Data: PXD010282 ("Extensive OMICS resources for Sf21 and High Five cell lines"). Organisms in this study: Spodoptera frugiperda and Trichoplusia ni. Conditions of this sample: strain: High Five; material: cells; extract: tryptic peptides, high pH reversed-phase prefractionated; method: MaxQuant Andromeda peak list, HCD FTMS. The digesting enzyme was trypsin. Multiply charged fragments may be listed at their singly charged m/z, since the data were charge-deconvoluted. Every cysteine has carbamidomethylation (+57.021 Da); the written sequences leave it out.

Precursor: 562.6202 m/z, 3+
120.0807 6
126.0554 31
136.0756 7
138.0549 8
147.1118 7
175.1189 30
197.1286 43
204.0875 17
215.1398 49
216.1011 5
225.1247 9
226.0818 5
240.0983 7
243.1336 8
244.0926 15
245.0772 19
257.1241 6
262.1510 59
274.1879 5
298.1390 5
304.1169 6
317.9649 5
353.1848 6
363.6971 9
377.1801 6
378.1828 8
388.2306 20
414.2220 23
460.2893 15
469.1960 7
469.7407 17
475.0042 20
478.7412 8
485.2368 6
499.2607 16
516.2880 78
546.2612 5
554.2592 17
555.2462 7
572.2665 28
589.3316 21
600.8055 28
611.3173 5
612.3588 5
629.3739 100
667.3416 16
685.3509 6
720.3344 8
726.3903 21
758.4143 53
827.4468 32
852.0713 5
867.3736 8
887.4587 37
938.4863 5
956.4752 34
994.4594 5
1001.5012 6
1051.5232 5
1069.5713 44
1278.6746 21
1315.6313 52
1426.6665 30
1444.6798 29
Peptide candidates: {"QQIDSLNEELQNVR": "confident"}
Modified residues: none
Elemental formula: C69H116N22O27
Calculated monoisotopic mass: 1684.8380 Da
Precursor error: +0.4 ppm
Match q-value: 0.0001
Observed mass: 1684.839 Da
Stretches of unproven order: I3-D4
Peak labels: 175.12 -> y1, 274.19 -> y2, 388.23 -> y3, 516.29 -> y4, 629.37 -> y5, 758.41 -> y6, 887.46 -> y7, 1001.50 -> y8, 257.12 -> b2, 485.24 -> b4, 572.27 -> b5, 685.35 -> b6, 499.26 -> y4-NH3, 240.10 -> b2-NH3, 353.18 -> b3-NH3, 554.26 -> b5-H2O, 555.25 -> b5-NH3, 667.34 -> b6-H2O